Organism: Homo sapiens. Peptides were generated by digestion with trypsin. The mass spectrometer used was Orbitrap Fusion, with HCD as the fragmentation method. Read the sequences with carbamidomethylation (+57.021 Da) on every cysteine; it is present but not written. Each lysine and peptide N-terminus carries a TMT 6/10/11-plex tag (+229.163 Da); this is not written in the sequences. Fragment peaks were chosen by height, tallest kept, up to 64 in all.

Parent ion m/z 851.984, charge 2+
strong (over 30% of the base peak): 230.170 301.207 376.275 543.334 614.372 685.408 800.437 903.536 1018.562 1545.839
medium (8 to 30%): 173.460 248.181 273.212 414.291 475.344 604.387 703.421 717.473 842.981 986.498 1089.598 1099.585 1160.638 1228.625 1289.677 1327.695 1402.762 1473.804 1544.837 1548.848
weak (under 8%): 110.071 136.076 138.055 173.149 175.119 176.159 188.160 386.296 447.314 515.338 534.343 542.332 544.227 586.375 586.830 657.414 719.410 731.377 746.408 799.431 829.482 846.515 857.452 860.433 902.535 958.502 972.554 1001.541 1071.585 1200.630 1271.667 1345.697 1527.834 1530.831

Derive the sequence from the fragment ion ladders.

The precursor has m/z 851.984 and charge 2+, which gives a neutral mass of 1701.953 Da.

The y ladder begins at 19.018 (water plus a proton) and is read from the C-terminus:
y1 376.275: +357.257 = K(+229.16)
y2 475.344: +99.069 = V
y3 604.387: +129.043 = E
y4 717.473: +113.086 = L/I
y5 846.515: +129.042 = E
y6 903.536: +57.021 = G
y7 1018.562: +115.026 = tentatively D
y8 1089.598: +71.036 = A
y9 1160.638: +71.040 = A
y10 1289.677: +129.039 = E
y11 1402.762: +113.085 = L/I
Remaining mass between the last y ion and MH+: 300.20 = A with the terminal +229.16

b series, N-terminal residue first, counted from a proton (1.007):
b1 301.207: +300.200 = A with the terminal +229.16
b2 414.291: +113.084 = L/I
b3 543.334: +129.043 = E
b4 614.372: +71.038 = A
b5 685.408: +71.036 = A
b6 800.437: +115.029 = tentatively D
b7 857.452: +57.015 = G
b8 986.498: +129.046 = E
b9 1099.585: +113.087 = L/I
b10 1228.625: +129.040 = E
b11 1327.695: +99.070 = V
The whole peptide (MH+ - H2O) lies 357.26 above the last b ion, matching K(+229.16)

From these steps alone: ALEAA<115.029>GELEVK. I and L are not distinguished.

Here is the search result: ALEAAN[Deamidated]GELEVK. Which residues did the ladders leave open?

115.029 Da is N[Deamidated], whose residues add up to 115.027.
The peptide's calculated mass is 1701.955 Da.

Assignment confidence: firm, 99%
Annotated peaks: 376.275 = y1, 475.344 = y2, 604.387 = y3, 717.473 = y4, 846.515 = y5, 903.536 = y6, 1018.562 = y7, 1089.598 = y8, 1160.638 = y9, 1289.677 = y10, 1402.762 = y11, 301.207 = b1, 414.291 = b2, 543.334 = b3, 614.372 = b4, 685.408 = b5, 800.437 = b6, 857.452 = b7, 986.498 = b8, 1099.585 = b9, 1228.625 = b10, 1327.695 = b11, 586.375 = y3-H2O, 829.482 = y5-NH3, 1001.541 = y7-NH3, 1071.585 = y8-H2O, 1271.667 = y10-H2O, 273.212 = a1, 386.296 = a2, 515.338 = a3, 657.414 = a5, 958.502 = a8, 1200.630 = a10, 842.981 = precursor-H2O^2, 230.170 = intact tag